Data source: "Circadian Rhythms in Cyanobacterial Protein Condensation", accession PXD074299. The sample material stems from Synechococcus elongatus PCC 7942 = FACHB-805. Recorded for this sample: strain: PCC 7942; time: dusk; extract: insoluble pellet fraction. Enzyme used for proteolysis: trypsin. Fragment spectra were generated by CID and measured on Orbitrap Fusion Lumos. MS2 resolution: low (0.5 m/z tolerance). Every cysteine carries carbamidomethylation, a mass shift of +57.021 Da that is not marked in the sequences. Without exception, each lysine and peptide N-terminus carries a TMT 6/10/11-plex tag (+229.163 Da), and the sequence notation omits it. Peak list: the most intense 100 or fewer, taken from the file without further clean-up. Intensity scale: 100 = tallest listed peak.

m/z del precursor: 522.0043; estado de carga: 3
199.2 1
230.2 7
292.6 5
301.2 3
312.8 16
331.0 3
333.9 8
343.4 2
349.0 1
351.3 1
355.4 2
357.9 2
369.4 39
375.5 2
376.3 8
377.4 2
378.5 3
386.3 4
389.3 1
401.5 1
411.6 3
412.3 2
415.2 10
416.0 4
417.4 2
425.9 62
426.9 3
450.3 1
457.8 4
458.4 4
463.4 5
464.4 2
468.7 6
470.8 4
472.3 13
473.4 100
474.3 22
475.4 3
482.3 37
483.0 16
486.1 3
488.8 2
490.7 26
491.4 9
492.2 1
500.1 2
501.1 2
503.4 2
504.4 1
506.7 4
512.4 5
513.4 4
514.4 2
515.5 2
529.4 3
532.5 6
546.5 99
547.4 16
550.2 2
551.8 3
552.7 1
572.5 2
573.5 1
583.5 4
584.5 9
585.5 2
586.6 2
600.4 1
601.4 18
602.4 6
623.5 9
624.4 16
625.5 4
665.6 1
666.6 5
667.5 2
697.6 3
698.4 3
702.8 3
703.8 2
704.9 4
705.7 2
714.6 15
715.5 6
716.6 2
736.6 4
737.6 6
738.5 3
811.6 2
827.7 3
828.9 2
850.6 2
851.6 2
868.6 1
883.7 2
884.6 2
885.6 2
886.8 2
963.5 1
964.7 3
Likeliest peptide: ISGHILLQPK - high, 99%
Elemental formula: C67[13C]8H128N16[15N]2O17 | Mass error: -0.2 ppm | Share of listed intensity explained: 62% | Peptide ends: one end was not made by the enzyme
Peak annotations:
376.3,y1
473.4,y2
601.4,y3
714.6,y4
827.7,y5
624.4,b4
312.8,b4 2+
737.6,b5
369.4,b5 2+
850.6,b6
425.9,b6 2+
482.3,b7 2+
546.5,b8 2+
584.5,y3-NH3
697.6,y4-NH3
412.3,b2-H2O
377.4,y1 M+1
474.3,y2 M+1
585.5,y3-NH3 M+1
625.5,b4 M+1
715.5,y4 M+1
738.5,b5 M+1
851.6,b6 M+1